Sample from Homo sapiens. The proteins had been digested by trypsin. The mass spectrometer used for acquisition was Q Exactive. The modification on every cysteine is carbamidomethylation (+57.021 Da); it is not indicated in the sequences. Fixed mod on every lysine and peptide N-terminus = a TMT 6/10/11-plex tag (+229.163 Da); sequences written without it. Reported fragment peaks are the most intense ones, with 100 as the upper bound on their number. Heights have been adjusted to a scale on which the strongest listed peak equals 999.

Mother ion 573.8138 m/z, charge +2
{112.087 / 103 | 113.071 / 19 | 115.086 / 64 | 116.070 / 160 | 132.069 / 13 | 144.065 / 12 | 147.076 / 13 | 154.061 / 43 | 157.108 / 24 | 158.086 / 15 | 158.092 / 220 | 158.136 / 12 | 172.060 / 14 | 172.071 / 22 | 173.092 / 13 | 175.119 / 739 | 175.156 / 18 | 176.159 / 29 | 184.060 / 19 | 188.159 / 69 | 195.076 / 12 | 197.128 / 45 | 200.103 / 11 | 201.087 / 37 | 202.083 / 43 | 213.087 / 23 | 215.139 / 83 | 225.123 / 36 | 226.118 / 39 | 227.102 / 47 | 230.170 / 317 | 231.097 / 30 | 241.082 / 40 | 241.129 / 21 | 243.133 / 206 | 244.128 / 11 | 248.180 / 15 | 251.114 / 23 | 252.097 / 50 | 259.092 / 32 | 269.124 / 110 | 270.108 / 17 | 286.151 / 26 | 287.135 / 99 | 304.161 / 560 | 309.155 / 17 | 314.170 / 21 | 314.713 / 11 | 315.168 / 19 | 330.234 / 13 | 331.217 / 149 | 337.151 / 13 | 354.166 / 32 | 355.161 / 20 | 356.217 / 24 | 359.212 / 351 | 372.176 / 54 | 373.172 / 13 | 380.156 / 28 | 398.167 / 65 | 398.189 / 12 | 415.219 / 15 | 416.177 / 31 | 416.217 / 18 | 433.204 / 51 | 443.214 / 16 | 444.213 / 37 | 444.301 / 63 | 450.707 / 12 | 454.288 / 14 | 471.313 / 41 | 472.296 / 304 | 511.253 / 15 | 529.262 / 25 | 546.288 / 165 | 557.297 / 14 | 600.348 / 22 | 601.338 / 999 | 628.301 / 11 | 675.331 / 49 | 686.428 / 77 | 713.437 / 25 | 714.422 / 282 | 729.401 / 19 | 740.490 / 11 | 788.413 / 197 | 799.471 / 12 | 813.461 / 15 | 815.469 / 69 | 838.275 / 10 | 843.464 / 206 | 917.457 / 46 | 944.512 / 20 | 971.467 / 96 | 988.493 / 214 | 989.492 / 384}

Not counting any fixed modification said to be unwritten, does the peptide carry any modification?
No, none to report.

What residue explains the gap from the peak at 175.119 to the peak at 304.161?
gap=129.042; residue=glutamate (E); residue mass=129.043

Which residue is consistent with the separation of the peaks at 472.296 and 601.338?
Subtraction gives 129.042, which matches the residue mass of glutamate (E) (129.043).

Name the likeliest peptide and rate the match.
ELEIEER, very high, 99%

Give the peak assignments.
Imm-R-NH3	112.087
y1-H2O	157.108
y1-NH3	158.092
y1	175.119
internal LE-CO	215.139
internal LE-H2O	225.123
cleaved tag	230.170
internal EE-CO	231.097
internal EE-H2O	241.082
internal LE	243.133
internal EE	259.092
y2-H2O	286.151
y2-NH3	287.135
y2	304.161
a1	331.217
internal EIE-H2O	354.166
internal LEI	356.217
b1	359.212
internal EIE	372.176
y3-NH3	416.177
y3	433.204
a2	444.301
b2-H2O	454.288
b2	472.296
y4-NH3	529.262
y4	546.288
b3	601.338
y5	675.331
a4	686.428
b4	714.422
y6	788.413
a5	815.469
b5	843.464

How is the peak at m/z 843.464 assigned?
m/z 843.464 is identified as b5, representing the first 5 residues (ELEIE), charge 1+.

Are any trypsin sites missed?
Zero.

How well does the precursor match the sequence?
Referenced to the computed m/z of 573.8138, the error is -0.1 ppm.

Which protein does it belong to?
Eukaryotic translation initiation factor 3 subunit A (EIF3A, Q14152), residues 862 to 868.